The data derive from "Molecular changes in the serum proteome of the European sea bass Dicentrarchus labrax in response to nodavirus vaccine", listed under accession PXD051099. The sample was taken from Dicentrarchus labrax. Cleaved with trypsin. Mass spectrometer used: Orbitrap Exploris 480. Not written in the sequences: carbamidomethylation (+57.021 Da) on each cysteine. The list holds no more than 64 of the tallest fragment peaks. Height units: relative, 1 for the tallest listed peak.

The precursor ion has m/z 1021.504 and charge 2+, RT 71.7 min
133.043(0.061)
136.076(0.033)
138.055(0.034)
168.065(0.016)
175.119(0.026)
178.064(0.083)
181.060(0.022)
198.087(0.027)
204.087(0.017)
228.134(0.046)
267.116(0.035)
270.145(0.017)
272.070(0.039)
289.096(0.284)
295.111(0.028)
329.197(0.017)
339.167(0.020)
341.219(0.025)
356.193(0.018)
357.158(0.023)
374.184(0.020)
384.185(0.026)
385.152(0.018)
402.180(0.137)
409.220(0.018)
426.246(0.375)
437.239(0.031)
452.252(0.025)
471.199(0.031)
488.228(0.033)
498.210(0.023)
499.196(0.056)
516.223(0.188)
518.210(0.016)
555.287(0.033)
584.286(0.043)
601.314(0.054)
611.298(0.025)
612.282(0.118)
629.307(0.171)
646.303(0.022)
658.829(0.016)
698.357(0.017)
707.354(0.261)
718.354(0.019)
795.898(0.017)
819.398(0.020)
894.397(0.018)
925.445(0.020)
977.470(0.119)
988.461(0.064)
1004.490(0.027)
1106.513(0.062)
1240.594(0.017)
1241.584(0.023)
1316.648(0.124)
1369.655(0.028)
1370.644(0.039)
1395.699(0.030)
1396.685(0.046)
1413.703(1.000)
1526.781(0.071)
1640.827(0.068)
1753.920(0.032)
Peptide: CQLNLPPIEGTTYEPPGR
Confidence: 0.99
Monoisotopic mass: 2040.9939 Da
Explained intensity: 83%
Cleavages seen: 13 of 17
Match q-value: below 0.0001
Organism: Dicentrarchus labrax
Measured neutral mass: 2040.993 Da
Annotated peaks: 133.043 is a1, 136.076 is imm(Y), 175.119 is y1, 228.134 is internal LN, 272.070 is b2-NH3, 289.096 is b2, 329.197 is y3, 341.219 is internal LNL, 356.193 is internal QLN, 374.184 is a3, 385.152 is b3-NH3, 402.180 is b3, 409.220 is y4-NH3, 426.246 is y4, 437.239 is internal PPIE, 488.228 is a4, 498.210 is b4-H2O, 499.196 is b4-NH3, 516.223 is b4, 555.287 is y5, 601.314 is a5, 611.298 is b5-H2O, 612.282 is b5-NH3, 629.307 is b5, 658.829 is y12++, 707.354 is y13++, 718.354 is y6, 819.398 is y7, 977.470 is y9, 1106.513 is y10, 1316.648 is y12, 1395.699 is y13-H2O, 1396.685 is y13-NH3, 1413.703 is y13, 1526.781 is y14, 1640.827 is y15, 1753.920 is y16